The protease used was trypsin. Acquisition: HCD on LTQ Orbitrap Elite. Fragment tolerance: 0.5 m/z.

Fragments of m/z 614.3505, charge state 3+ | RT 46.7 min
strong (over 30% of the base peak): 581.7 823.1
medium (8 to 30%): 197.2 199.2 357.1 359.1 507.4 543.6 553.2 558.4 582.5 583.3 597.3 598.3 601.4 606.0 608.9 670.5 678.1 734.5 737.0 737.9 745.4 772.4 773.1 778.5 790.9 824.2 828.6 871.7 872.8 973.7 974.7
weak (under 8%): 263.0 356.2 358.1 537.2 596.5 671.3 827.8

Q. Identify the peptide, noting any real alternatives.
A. VPTADVSVVDLTVRLEK
Est. probability: 0.99
Other candidates: none found

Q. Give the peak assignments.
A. y6 at 745.4, y8 at 973.7, y9++ at 537.2, y13++ at 737.0, y14++ at 772.4, y15++ at 823.1, y16++ at 871.7, y16+++ at 581.7, b2 at 197.2, b7 at 670.5, y8 isotope at 974.7

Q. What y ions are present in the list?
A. y6, y8, y9, y13, y14, y15 and y16.